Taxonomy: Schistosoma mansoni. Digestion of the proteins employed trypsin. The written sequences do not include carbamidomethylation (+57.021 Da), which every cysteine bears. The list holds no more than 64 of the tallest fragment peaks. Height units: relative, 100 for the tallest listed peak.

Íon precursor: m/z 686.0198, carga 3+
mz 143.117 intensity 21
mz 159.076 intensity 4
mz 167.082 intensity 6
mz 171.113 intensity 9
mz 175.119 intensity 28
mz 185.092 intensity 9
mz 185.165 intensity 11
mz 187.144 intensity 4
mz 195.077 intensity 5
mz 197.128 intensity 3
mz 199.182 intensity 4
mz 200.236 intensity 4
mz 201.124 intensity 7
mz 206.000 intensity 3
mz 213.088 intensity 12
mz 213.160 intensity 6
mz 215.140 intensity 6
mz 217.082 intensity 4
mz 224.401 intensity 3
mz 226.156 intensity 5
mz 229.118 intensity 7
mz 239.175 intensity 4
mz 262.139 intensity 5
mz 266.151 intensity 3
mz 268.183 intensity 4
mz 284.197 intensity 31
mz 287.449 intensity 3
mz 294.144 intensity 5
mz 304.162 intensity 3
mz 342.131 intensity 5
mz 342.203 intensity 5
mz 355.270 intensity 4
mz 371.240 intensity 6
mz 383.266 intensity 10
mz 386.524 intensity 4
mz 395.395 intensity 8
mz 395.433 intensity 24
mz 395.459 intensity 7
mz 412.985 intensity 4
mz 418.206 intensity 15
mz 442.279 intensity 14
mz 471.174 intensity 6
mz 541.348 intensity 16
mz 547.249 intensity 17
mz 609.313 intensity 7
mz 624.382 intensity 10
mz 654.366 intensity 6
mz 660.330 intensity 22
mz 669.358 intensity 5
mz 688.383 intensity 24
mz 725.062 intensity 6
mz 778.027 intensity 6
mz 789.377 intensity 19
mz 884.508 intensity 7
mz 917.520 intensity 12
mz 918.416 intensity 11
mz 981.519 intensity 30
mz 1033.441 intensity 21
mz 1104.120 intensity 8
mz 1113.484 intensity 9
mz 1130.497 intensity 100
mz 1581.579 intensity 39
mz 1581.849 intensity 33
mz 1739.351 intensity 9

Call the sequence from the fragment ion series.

Given a precursor m/z of 686.0198 and a charge of 3+, the neutral mass equals 2055.038 Da.

The y ladder begins at 19.018 (water plus a proton) and is read from the C-terminus:
y1 175.119: +156.101 = R
y2 304.162: +129.043 = E
y3 418.206: +114.044 = N
y4 547.249: +129.043 = E
y5 660.330: +113.081 = L/I
y6 789.377: +129.047 = E
y7 918.416: +129.039 = E
y8 1033.441: +115.025 = D
y9 1130.497: +97.056 = P
MH+ minus the last y ion: 925.55 = unidentified residues

The b-ion series, read from the N-terminus, with a start of 1.007 (one proton):
b2 171.113: +170.106 = a gap that may be A + V, or G + L/I (this step gives no order)
b3 284.197: +113.084 = L/I
b4 383.266: +99.069 = V

Given the precursor mass, the b ion at 383.266 and the y ion at 1130.497 break bonds that are 543.29 apart: unidentified residues

The steps fix <gap 170.106>LV<gap 543.29>PDEELENER, where a mass stands for residues that they leave open. Each L may be isoleucine.

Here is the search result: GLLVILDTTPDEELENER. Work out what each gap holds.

GL accounts for the 170.106 gap (calc. 170.106).
ILDTT accounts for the 543.29 gap (calc. 543.290).
The whole peptide comes to 2055.037 Da, against 2055.038 measured.

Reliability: high, 99%
Peak assignments:
a2 143.117
b2 171.113
y1 175.119
internal PD-CO 185.092
internal LV-CO 185.165
internal LD-CO 201.124
internal PD 213.088
internal LV 213.160
internal DT 217.082
internal LD 229.118
b3 284.197
y2 304.162
internal PDE 342.131
internal ILD 342.203
a4 355.270
b4 383.266
y3 418.206
internal PDEE 471.174
y4 547.249
y5 660.330
y6 789.377
y7 918.416
y8 1033.441
y9 1130.497